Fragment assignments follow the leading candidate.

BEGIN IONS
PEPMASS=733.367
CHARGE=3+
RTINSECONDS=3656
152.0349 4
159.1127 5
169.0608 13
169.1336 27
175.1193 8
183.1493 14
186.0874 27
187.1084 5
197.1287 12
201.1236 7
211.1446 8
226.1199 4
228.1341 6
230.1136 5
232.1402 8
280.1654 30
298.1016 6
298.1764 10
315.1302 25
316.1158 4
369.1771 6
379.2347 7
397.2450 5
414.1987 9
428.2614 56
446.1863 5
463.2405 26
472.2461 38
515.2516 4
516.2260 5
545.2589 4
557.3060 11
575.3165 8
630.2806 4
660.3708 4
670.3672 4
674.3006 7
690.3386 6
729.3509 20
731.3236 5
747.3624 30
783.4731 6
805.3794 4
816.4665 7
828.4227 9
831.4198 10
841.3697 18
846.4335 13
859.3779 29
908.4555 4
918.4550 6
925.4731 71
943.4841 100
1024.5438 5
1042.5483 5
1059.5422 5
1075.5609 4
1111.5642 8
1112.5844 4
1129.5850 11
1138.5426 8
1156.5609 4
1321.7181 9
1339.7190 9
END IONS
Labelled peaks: 175.1193 -> y1 +R, 232.1402 -> y2 +G, 575.3165 -> y5 +ETL, 690.3386 -> y6 +D, 747.3624 -> y7 +G, 846.4335 -> y8 +V, 943.4841 -> y9 +P, 472.2461 -> y9++, 1042.5483 -> y10 +V, 1129.5850 -> y11 +S, 1339.7190 -> y13 +PI, 670.3672 -> y13++, 186.0874 -> b2 +GQ, 315.1302 -> b3 +E, 414.1987 -> b4 +V, 515.2516 -> b5 +T, 630.2806 -> b6 +D, 731.3236 -> b7 +T, 859.3779 -> b9 +GA, 1156.5609 -> b12 +PIS, 428.2614 -> y4-H2O, 557.3060 -> y5-H2O, 729.3509 -> y7-H2O, 828.4227 -> y8-H2O, 925.4731 -> y9-H2O, 463.2405 -> y9-H2O++, 1024.5438 -> y10-H2O, 1111.5642 -> y11-H2O, 1321.7181 -> y13-H2O, 169.0608 -> b2-NH3, 298.1016 -> b3-NH3, 841.3697 -> b9-H2O, 1138.5426 -> b12-H2O, 159.1127 -> int(SV-CO), 169.1336 -> int(VP-CO), 183.1493 -> int(PI-CO), 187.1084 -> int(SV), 197.1287 -> int(VP), 201.1236 -> int(VT), 211.1446 -> int(PI), 226.1199 -> int(GAP), 230.1136 -> int(TGA), 280.1654 -> int(PIS-H2O), 298.1764 -> int(PIS), 369.1771 -> int(PVGD), 397.2450 -> int(PISV)
What it could be:
- GQEVTDTGAPISVPVGDETLGR (near certain, 99%)
PTMs: none | Chemical formula: C92H152N26O36 | Monoisotopic mass: 2197.0863 Da | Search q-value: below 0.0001 | Neutral mass: 2197.079 Da | Order taken from the database: G1-Q2, G8-A9, P10-I11, E18-L20

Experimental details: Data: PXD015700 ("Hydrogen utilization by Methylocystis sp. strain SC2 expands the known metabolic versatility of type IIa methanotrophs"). Organism: Methylocystis hydrogenophila. The sample: strain: SC2; material: cells. The digestion used trypsin. These spectra were measured on Q Exactive.